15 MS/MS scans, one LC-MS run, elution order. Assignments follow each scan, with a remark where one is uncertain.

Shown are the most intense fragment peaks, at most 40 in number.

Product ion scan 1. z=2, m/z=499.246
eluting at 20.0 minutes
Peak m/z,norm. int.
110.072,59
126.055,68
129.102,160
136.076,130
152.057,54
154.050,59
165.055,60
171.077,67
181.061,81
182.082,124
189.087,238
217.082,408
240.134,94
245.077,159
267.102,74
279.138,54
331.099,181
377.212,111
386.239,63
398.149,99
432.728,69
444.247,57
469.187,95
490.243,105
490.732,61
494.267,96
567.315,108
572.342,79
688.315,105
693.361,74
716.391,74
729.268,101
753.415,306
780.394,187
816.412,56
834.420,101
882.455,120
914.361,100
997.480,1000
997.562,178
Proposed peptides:
1. DESVKEKY (0.99)
Monoisotopic mass: 996.4764 Da | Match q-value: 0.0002 | Order not fixed by the main ion series: S3-V4, K5-E6
Fragment annotation: 997.48 prec, 217.08 a2, 753.42 y6, 245.08 b2, 136.08 imm Y, 182.08 y1, 882.46 y7, 377.21 y6²⁺, 567.32 y4, 490.24 prec-H2O²⁺, 688.32 b6, 432.73 y7-H2O²⁺, 386.24 int KEK, 490.73 prec-NH3²⁺, 444.25 int ESVK, 816.41 b7

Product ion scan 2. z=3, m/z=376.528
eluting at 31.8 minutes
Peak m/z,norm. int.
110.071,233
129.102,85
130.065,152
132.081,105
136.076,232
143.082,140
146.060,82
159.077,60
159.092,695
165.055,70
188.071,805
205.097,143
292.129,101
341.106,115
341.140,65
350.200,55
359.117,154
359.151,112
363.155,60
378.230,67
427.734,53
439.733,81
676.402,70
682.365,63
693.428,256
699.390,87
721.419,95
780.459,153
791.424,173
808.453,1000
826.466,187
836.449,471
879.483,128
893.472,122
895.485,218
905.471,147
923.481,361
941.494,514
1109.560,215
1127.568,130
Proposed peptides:
1. DARIRSHSW (0.85)
Monoisotopic mass: 1126.5632 Da | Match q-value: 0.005 | Order not fixed by the main ion series: D1-S6
Fragment annotation: 808.45 a7, 159.09 imm W, 836.45 b7, 923.48 b8, 110.07 imm H, 895.49 a8, 905.47 b8-H2O, 205.10 y1, 1127.57 prec, 292.13 y2, 699.39 b6, 682.37 b6-NH3, 159.08 a2, 350.20 b6²⁺

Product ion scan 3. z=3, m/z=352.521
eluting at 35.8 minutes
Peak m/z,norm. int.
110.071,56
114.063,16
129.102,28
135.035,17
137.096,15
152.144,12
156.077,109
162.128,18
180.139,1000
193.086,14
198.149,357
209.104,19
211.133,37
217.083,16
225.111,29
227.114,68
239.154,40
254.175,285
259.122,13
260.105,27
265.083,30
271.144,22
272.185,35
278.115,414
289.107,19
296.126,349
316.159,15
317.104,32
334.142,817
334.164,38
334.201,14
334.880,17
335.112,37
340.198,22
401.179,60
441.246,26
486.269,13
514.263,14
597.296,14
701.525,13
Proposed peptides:
1. DERLTTIAH (0.90)
Monoisotopic mass: 1054.5407 Da | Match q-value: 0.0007 | Order not fixed by the main ion series: D1-R3
Fragment annotation: 156.08 y1, 227.11 y2, 401.18 b3, 110.07 imm H, 441.25 y4, 340.20 y3, 209.10 y2-H2O, 217.08 a2, 514.26 b4, 597.30 b5-H2O, 486.27 a4

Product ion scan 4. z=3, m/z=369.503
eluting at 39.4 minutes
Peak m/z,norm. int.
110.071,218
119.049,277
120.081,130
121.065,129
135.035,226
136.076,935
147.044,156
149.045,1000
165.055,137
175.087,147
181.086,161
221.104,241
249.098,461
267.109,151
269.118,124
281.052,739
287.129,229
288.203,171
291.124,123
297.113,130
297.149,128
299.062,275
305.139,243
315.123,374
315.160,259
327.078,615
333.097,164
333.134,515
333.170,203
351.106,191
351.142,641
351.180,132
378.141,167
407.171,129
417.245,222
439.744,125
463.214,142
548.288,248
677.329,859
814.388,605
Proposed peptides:
1. YEHEMERL (0.98)
Monoisotopic mass: 1105.4862 Da | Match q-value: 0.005 | Order not fixed by the main ion series: Y1-E2, R7-L8
Fragment annotation: 136.08 imm Y, 677.33 y5, 814.39 y6, 548.29 y4, 417.25 y3, 110.07 imm H, 288.20 y2, 463.21 y7-H2O²⁺

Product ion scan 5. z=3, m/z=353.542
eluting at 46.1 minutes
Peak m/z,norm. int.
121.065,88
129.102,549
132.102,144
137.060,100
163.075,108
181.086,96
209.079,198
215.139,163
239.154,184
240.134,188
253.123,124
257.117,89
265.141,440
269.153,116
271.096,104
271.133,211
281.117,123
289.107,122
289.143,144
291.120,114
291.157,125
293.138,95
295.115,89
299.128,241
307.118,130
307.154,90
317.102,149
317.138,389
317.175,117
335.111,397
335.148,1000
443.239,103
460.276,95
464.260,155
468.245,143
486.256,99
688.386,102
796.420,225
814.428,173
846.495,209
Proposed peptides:
1. IEKDLKEAL (0.90)
Monoisotopic mass: 1057.6019 Da | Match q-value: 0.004 | Order not fixed by the main ion series: I1-K3, K6-A8
Fragment annotation: 215.14 a2, 464.26 b8²⁺, 132.10 y1, 468.25 b4-H2O, 688.39 y6, 486.26 b4, 460.28 y4

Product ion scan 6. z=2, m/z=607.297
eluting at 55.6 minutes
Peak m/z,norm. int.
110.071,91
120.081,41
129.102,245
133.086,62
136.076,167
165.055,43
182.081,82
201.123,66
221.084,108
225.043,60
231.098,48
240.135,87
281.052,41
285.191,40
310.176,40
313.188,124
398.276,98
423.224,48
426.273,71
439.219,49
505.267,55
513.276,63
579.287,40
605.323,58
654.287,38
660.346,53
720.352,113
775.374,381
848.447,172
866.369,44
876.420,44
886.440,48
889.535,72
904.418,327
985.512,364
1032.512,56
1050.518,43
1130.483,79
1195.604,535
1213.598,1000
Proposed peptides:
1. NERLFDEKY (0.99)
Monoisotopic mass: 1212.5775 Da | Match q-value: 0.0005 | Order not fixed by the main ion series: N1-L4
Fragment annotation: 775.37 b6, 904.42 b7, 136.08 imm Y, 182.08 y1, 513.28 b4, 1032.51 b8, 660.35 b5, 439.22 y3, 876.42 a7, 120.08 imm F, 310.18 y2

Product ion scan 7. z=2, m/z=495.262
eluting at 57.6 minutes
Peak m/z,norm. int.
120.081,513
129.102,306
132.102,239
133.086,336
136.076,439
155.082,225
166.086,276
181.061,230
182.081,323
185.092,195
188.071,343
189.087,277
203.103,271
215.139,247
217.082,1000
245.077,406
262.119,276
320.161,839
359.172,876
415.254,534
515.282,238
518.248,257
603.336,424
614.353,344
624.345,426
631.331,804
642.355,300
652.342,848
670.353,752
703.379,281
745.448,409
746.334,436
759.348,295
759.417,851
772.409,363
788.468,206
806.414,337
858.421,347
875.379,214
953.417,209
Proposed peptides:
1. DETDVKAVL (0.90)
Monoisotopic mass: 988.5077 Da | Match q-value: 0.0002 | Order not fixed by the main ion series: D1-E2, T3-A7
Fragment annotation: 217.08 a2, 745.45 y7, 245.08 b2, 858.42 b8, 759.35 b7, 132.10 y1

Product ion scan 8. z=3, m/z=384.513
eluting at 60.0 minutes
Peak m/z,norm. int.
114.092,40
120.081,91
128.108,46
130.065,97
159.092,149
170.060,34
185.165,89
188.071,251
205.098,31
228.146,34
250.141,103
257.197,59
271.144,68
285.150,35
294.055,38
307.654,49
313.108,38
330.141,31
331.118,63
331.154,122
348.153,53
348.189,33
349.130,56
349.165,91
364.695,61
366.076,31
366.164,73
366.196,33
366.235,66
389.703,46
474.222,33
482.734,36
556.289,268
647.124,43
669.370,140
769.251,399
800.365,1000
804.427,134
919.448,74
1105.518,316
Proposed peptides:
1. GEDRRADFW (0.75)
Fragment annotation: 800.37 b7, 159.09 imm W, 120.08 imm F, 307.65 b5²⁺, 474.22 b8²⁺, 205.10 y1

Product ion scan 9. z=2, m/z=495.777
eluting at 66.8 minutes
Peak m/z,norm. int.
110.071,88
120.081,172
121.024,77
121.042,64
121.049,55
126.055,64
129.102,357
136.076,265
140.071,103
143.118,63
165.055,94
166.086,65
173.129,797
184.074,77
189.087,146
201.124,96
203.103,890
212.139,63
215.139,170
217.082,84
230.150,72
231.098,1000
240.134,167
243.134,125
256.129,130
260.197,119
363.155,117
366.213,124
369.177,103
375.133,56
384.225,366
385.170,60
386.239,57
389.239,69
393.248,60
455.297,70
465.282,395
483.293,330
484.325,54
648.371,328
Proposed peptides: no peptide assigned

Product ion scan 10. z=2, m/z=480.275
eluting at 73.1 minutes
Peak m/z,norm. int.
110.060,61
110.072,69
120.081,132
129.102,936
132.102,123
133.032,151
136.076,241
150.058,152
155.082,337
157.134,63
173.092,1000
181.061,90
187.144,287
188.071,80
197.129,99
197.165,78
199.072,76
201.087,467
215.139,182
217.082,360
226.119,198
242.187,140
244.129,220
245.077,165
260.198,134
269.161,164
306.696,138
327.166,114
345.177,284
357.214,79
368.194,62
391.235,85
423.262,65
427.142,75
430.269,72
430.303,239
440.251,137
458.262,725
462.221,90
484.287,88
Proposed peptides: unknown

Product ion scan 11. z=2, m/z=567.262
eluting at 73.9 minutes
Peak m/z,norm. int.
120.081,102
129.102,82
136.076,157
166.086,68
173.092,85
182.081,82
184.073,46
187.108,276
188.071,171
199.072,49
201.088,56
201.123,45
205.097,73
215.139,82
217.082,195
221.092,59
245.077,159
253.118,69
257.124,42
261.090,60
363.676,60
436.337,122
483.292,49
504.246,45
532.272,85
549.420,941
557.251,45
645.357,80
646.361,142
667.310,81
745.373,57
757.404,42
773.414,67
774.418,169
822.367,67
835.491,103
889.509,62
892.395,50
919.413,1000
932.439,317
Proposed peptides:
1. DVPDKYYSF (0.98)
Monoisotopic mass: 1132.5077 Da | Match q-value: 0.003 | Order not fixed by the main ion series: D1-V2, D4-Y7
Fragment annotation: 919.41 y7, 187.11 a2, 136.08 imm Y, 120.08 imm F, 667.31 int PDKYY, 253.12 y2, 166.09 y1, 822.37 y6, 504.25 int PDKY

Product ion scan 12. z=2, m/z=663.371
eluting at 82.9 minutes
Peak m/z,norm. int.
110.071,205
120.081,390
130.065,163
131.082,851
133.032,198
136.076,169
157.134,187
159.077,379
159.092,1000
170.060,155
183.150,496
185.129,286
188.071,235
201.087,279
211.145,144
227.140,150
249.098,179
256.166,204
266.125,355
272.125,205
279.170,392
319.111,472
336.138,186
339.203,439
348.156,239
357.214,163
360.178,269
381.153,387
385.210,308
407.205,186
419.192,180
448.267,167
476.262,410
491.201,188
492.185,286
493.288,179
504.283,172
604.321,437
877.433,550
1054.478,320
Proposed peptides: unknown

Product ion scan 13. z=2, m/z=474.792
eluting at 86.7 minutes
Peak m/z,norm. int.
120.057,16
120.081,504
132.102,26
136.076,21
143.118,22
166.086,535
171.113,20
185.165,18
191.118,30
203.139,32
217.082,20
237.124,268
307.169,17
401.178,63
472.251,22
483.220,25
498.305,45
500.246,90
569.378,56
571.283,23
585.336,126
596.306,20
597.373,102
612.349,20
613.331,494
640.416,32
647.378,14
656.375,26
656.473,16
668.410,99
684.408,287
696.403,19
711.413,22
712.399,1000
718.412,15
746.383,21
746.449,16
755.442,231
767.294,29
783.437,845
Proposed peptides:
1. YEKILVAL (0.80)
2. GIYSILVAL (0.10)
Another sequence also explains some of the peaks.
Fragment annotation (best match): 203.14 y2, 132.10 y1, 136.08 imm Y, 746.45 b6, 656.47 y6, 647.38 b5
Probably mixed in: DERVLVAF, 2+, precursor 474.76. Ions: 166.09 y1, 237.12 y2, 401.18 b3, 500.25 b4, 613.33 b5, 712.40 b6, 783.44 b7

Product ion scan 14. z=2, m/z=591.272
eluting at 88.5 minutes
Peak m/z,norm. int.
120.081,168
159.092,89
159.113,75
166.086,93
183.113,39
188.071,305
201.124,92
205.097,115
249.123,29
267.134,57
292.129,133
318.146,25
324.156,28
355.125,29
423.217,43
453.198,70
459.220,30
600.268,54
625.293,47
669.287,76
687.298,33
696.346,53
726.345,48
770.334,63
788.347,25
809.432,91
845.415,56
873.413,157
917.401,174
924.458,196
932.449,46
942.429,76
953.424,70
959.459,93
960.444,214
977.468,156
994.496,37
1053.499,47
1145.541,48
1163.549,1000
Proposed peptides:
1. EVPPEEFSTF (0.85)
Monoisotopic mass: 1180.5288 Da | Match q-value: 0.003 | Order not fixed by the main ion series: E1-V2, E5-S8
Fragment annotation: 120.08 imm F, 166.09 y1, 201.12 a2, 953.42 y8, 267.13 y2, 423.22 b4, 249.12 y2-H2O
Probably mixed in: QEDLRTFSW, 2+, precursor 591.28. Ions: 205.10 y1, 292.13 y2, 696.35 y5, 809.43 y6, 924.46 y7, 977.47 b8, 1053.50 y8

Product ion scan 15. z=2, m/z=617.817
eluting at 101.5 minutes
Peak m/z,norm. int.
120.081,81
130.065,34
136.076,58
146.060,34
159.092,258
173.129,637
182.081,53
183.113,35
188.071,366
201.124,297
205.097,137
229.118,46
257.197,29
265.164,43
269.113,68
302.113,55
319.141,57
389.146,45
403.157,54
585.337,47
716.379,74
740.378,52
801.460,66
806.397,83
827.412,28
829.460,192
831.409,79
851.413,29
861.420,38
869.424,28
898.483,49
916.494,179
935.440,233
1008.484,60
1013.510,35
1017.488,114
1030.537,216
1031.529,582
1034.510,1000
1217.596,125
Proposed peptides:
1. TVVERMLSNW (0.99)
Monoisotopic mass: 1233.6176 Da | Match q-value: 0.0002 | Order not fixed by the main ion series: T1-V2
Fragment annotation: 1034.51 y8, 173.13 a2, 201.12 b2, 159.09 imm W, 935.44 y7, 1030.54 b9, 829.46 b7, 916.49 b8, 205.10 y1, 1017.49 y8-NH3, 806.40 y6, 716.38 b6, 319.14 y2, 302.11 y2-NH3, 898.48 b8-H2O, 585.34 b5, 229.12 int VE, 389.15 y3-NH3, 1013.51 b9-NH3, 183.11 b2-H2O

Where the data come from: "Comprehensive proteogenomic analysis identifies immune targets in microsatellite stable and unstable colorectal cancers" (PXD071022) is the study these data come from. Sample species: Homo sapiens. Recorded for this sample: material: primary tumor tissue (large intestine); clinical group: colorectal adenocarcinoma; extract: HLA class I peptides (W6/32 immunoprecipitation). The experiment did not involve protease digestion of the sample. The spectra were recorded on Orbitrap Ascend.